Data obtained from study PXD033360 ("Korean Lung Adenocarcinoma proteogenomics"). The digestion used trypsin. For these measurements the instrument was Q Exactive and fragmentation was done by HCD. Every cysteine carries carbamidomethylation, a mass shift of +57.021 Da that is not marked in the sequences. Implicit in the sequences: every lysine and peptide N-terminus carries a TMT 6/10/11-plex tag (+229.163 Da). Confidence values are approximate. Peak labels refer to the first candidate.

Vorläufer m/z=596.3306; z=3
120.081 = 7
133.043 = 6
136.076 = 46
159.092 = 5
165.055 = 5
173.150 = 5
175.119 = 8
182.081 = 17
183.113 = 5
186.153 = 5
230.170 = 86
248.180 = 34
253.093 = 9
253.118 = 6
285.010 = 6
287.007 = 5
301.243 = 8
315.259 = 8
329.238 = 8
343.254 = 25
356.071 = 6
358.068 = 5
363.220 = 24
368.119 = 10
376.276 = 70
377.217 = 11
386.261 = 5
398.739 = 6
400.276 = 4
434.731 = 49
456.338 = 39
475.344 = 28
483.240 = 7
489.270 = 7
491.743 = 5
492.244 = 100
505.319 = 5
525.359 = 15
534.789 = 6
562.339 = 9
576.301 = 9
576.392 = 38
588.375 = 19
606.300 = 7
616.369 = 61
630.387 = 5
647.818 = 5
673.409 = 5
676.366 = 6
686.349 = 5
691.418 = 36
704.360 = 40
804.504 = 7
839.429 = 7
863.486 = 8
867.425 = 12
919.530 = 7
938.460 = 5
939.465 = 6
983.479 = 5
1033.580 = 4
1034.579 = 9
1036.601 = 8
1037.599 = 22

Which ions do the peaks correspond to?
492.244 -> b6²⁺; 230.170 -> whole tag; 376.276 -> y1; 616.369 -> b3; 434.731 -> b5²⁺; 456.338 -> b2; 576.392 -> y3; 691.418 -> y4; 475.344 -> y2; 343.254 -> b1; 588.375 -> a3; 377.217 -> b4²⁺; 368.119 -> internal-HDD; 253.093 -> internal-HD; 315.259 -> a1; 483.240 -> b6-H2O²⁺; 804.504 -> y5; 919.530 -> y6; 606.300 -> b8²⁺; 133.043 -> immonium C(cam); 673.409 -> y4-H2O; 983.479 -> b6; 647.818 -> b9-H2O²⁺

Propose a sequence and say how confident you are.
LLCHDDIDTVK (0.99)

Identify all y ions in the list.
y1, y2, y3, y4, y5 and y6.

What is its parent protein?
N-alpha-acetyltransferase 60 (NAA60, Q9H7X0), residues 17 to 27.

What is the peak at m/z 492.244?
The signal at m/z 492.244 corresponds to b6²⁺, namely the first 6 residues (LLCHDD), charge 2+.